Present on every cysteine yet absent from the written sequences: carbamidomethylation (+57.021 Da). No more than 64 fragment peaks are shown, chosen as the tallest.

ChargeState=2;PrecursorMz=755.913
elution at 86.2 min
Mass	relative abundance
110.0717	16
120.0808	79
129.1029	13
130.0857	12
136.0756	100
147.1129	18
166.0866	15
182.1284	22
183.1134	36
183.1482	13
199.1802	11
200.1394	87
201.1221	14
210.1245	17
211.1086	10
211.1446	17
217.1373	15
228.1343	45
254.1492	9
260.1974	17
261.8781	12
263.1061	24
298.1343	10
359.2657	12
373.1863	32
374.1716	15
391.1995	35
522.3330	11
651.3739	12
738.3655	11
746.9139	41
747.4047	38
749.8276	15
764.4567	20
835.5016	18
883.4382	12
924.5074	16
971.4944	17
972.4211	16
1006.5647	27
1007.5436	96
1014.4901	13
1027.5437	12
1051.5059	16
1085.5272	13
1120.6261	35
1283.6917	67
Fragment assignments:
- 129.1029: y1-H2O+
- 130.0857: y1-NH3+
- 136.0756: Y immonium
- 147.1129: y1+
- 200.1394: a2+
- 210.1245: b2-H2O+
- 211.1086: b2-NH3+
- 228.1343: b2+
- 260.1974: y2+
- 359.2657: y3+
- 373.1863: b3-H2O+
- 374.1716: b3-NH3+
- 391.1995: b3+
- 522.3330: y4+
- 651.3739: y5+
- 746.9139: prec-H2O++
- 747.4047: prec-NH3++
- 764.4567: y6+
- 835.5016: y7+
- 971.4944: b9-H2O+
- 1007.5436: y9+
- 1120.6261: y10+
- 1283.6917: y11+
Interpretation: QVYIGN[Deamidated]ALEYVLK
Match confidence: 98%
Formula: C71H111N15O21
Calculated monoisotopic mass: 1509.8079 Da
Bond coverage: 10 of 12
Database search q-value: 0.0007
Order not shown by the fragments: Q1-V2, G5-N6

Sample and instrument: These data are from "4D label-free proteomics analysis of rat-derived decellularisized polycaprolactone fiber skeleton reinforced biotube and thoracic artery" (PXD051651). The specimen is from Rattus norvegicus. Decellularized scaffolds trypsin-digested; peptides separated on EASY-nLC 1000 nano-UHPLC, NSI ionization, analysed label-free (4D) on Orbitrap Exploris 480. Conditions of this sample: material: decellularized polycaprolactone fiber reinforced biotube. Digestion protease: trypsin. Precursor fragmentation: HCD.